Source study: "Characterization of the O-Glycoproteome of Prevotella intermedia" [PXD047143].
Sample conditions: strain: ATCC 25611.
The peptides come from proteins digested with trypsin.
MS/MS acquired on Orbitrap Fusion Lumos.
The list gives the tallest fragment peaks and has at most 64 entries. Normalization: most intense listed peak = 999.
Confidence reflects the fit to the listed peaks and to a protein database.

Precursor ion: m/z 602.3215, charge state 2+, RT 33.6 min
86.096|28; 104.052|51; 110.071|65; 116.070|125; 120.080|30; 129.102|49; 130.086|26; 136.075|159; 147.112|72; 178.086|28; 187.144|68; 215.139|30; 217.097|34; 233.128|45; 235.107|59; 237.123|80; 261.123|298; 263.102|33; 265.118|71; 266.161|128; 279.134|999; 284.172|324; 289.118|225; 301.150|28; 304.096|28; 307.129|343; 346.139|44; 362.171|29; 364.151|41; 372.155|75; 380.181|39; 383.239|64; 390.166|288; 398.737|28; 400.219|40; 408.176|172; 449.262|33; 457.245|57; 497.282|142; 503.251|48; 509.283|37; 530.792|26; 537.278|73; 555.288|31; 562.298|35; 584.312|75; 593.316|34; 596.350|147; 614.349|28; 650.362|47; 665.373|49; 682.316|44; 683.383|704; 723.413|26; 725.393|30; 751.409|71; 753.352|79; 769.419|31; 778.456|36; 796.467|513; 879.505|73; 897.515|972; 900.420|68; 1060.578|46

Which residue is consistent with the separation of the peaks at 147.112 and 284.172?
The residue mass of histidine (H) is 137.059, which matches the gap of 137.060.

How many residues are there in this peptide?
Length: 10 residues.

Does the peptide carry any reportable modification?
Yes, it has acetylation on the N-terminus.

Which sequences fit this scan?
(ac)-TYTISVNVHK - high

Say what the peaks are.
imm L/I: 86.096
imm H: 110.071
a1: 116.070
y1-H2O: 129.102
y1-NH3: 130.086
imm Y: 136.075
y1: 147.112
internal TI-CO: 187.144
internal TI: 215.139
internal YT-CO: 237.123
internal YT: 265.118
y2-H2O: 266.161
a2: 279.134
y2: 284.172
b2-H2O: 289.118
internal SVN: 301.150
b2: 307.129
a3: 380.181
y3: 383.239
b3-H2O: 390.166
y7^2: 398.737
internal SVNV: 400.219
b3: 408.176
y8^2: 449.262
y4: 497.282
b4-H2O: 503.251
y9^2: 530.792
precursor-H2O^2: 593.316
y5: 596.350
y6-H2O: 665.373
y6: 683.383
y7-H2O: 778.456
y7: 796.467
y8-H2O: 879.505
y8: 897.515
y9: 1060.578